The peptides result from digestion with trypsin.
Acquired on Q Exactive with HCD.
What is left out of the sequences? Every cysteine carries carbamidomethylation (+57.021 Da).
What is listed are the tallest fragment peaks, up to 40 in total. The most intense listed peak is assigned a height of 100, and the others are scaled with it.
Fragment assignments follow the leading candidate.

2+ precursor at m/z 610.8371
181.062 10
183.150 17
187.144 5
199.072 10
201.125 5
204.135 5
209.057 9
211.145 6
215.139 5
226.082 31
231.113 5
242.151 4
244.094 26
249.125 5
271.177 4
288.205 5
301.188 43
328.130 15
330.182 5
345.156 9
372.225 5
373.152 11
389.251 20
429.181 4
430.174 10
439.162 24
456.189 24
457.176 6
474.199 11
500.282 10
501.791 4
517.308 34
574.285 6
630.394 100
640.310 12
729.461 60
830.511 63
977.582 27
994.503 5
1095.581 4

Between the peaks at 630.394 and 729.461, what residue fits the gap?
The two peaks differ by 99.067; this matches valine (V), residue mass 99.068.

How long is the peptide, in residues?
Its length is 10 residues.

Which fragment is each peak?
| m/z | ion |
|---|---|
| 187.14 | internal TI-CO |
| 201.13 | internal TV |
| 215.14 | internal TI |
| 226.08 | b2-H2O |
| 231.11 | internal FT-H2O |
| 242.15 | internal LQ |
| 244.09 | b2 |
| 249.13 | internal FT |
| 271.18 | y2-NH3 |
| 288.21 | y2 |
| 372.23 | y3-NH3 |
| 373.15 | b3-H2O |
| 389.25 | y3 |
| 474.20 | b4-H2O |
| 500.28 | y4-NH3 |
| 517.31 | y4 |
| 630.39 | y5 |
| 729.46 | y6 |
| 830.51 | y7 |
| 977.58 | y8 |

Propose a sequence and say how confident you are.
1. ENFTVLQTIR | 0.99

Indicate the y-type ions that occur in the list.
y2, y3, y4, y5, y6, y7 and y8.